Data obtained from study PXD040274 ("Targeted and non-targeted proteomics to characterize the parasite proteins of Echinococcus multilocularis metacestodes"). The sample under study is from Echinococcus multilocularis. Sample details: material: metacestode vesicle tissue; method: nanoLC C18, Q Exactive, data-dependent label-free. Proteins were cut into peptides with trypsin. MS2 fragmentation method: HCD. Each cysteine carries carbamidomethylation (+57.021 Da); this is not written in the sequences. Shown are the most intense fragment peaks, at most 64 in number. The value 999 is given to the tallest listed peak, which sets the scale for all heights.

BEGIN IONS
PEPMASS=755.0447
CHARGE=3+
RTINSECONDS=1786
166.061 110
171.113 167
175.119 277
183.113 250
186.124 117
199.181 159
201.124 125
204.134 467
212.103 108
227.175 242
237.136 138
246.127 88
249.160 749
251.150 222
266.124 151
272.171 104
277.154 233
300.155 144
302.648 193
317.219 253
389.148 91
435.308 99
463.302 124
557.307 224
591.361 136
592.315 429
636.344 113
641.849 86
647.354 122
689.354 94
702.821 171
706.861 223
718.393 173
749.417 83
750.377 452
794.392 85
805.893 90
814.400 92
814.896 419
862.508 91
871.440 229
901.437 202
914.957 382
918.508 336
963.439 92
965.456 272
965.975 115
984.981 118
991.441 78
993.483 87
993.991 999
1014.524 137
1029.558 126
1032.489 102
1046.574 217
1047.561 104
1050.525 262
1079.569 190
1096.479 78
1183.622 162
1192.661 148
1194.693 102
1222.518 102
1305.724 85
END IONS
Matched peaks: y1 +R at 175.119; y2 +P at 272.171; y10++ at 557.307; y13++ +PSD at 706.861; y14++ +S at 750.377; y15++ +E at 814.896; y16++ +I at 871.440; y17++ +S at 914.957; y19++ +GT at 993.991; y20++ +L at 1050.525; b2 +YL at 277.154; y15-H2O++ at 805.893; y19-H2O++ at 984.981; a2 at 249.160
Suggested sequence: YLGTSIESPSDREEVGSALPR (near certain, 99%)
Elemental formula: C96H155N27O36; Monoisotopic mass: 2262.1128 Da; Matched intensity: 38%; Backbone bonds with an ion: 10 of 20; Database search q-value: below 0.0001; Source protein: Oxidation resistance protein 1 (EmuJ_000881900, A0A068YD24); Position in protein: 71-91; Species: Echinococcus multilocularis; Measured neutral mass: 2262.112 Da